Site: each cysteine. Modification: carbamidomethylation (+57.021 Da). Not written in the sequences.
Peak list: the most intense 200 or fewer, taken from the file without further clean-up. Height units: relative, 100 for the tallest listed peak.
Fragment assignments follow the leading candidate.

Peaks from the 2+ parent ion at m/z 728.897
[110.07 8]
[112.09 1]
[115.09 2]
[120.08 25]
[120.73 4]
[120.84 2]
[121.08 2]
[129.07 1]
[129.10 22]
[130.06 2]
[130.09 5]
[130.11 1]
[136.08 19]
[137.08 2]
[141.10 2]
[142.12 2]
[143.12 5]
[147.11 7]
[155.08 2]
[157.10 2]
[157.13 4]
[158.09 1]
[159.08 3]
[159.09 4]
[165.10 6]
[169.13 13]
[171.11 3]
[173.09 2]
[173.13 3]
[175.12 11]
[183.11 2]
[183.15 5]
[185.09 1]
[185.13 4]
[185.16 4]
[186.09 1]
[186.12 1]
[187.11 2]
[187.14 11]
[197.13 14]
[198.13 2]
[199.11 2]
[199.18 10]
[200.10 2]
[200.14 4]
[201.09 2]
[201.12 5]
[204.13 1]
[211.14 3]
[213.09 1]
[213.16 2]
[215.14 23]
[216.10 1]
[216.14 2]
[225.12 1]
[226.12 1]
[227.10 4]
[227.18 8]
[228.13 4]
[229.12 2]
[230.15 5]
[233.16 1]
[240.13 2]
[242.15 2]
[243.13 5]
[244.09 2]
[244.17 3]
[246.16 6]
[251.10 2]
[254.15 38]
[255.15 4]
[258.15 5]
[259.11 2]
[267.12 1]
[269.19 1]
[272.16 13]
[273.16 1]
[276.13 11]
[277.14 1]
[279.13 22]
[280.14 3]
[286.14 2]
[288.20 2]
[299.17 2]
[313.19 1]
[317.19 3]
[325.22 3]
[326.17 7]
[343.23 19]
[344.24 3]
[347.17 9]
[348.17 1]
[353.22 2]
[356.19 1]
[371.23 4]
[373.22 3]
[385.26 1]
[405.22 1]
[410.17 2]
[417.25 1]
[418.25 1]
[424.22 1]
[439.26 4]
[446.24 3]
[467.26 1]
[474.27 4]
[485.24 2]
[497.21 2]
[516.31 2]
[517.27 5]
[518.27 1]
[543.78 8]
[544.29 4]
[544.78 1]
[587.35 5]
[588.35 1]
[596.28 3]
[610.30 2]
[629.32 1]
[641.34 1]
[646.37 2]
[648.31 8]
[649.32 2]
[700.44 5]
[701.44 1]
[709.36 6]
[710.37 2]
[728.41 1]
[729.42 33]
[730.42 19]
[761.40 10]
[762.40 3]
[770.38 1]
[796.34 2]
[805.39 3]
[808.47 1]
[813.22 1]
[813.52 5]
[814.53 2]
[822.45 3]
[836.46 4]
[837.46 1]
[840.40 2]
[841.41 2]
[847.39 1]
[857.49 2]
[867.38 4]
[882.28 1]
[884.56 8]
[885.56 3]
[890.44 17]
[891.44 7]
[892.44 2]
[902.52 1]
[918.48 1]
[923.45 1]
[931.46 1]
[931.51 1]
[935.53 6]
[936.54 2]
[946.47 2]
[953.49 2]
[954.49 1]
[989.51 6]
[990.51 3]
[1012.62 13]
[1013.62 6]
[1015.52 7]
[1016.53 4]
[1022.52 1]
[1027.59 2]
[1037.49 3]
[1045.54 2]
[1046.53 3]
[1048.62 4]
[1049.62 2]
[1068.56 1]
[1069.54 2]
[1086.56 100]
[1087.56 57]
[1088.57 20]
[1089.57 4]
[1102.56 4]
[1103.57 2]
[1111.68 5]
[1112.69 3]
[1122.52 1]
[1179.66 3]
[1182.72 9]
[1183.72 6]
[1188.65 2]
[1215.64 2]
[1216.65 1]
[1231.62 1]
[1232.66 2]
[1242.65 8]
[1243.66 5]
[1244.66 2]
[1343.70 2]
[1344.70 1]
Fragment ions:
175.12  y1
246.16  y2
317.19  y3
446.24  y4
517.27  y5
648.31  y6
761.40  y7
890.44  y8
989.51  y9
1086.56  y10
543.78  y10^2+
1242.65  y12
1343.70  y13
215.14  b2
272.16  b3
371.23  b4
158.09  y1-NH3
1068.56  y10-H2O
1069.54  y10-NH3
197.13  b2-H2O
254.15  b3-H2O
353.22  b4-H2O
187.14  a2
244.17  a3
343.23  a4
129.10  internal GV-CO
157.10  internal GV
159.08  internal TG
173.09  internal AE-CO
201.09  internal AE
201.12  internal VE-CO
225.12  internal EL-H2O
229.12  internal VE
240.13  internal TGV-H2O
243.13  internal EL
258.15  internal TGV
326.17  internal PVE
439.26  internal PVEL
641.34  internal PVELMA
112.09  imm R-NH3
130.11  internal GV-CO 13C
198.13  b2-H2O 13C
216.14  b2 13C
255.15  b3-H2O 13C
273.16  b3 13C
344.24  a4 13C
518.27  y5 13C
544.29  y10^2+ 13C
544.78  y10^2+ 13C2
649.32  y6 13C
762.40  y7 13C
891.44  y8 13C
892.44  y8 13C2
990.51  y9 13C
1087.56  y10 13C
1088.57  y10 13C2
1089.57  y10 13C3
1243.66  y12 13C
1244.66  y12 13C2
1344.70  y13 13C
Candidate: ITGVPVELMAEAAR
Probability: 0.99
Other contenders: none
Calculated mass: 1455.7755 Da; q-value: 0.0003; Residues whose order the peaks leave open: none

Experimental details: Enzyme: trypsin. Peptides were fragmented with HCD and the spectra were recorded on Orbitrap Exploris 480.